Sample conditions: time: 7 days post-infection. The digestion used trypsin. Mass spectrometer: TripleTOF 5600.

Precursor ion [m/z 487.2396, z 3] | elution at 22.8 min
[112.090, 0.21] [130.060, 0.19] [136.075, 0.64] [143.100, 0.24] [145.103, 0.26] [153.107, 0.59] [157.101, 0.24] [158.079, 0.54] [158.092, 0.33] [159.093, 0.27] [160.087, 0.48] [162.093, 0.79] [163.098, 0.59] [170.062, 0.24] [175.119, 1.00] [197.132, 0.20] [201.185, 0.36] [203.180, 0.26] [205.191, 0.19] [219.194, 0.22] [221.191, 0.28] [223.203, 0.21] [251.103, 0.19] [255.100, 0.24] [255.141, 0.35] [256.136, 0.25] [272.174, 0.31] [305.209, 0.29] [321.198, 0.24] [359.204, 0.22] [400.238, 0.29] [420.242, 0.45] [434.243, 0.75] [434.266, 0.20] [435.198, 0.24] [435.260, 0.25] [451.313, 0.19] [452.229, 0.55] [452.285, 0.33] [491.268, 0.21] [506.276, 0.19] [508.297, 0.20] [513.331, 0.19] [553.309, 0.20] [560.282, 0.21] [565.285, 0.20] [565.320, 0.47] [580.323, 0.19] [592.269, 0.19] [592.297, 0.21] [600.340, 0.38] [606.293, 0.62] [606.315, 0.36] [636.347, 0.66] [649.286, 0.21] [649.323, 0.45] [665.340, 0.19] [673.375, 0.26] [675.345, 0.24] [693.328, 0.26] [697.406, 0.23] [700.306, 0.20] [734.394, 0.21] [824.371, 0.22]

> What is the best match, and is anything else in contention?
[+304.2054]-EGDSMALYNR, probability 0.99

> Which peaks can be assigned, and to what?
y1 175.12; y3 452.23; y4 565.32; y5 636.35; b2 491.27; b3 606.29; b4 693.33; b5 824.37; y1-NH3 158.09; y3-NH3 435.20; a4 665.34; immonium Y 136.08; whole tag 305.21

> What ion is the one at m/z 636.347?
The peak at m/z 636.347 is y5: the last 5 residues (ALYNR), charge 1+.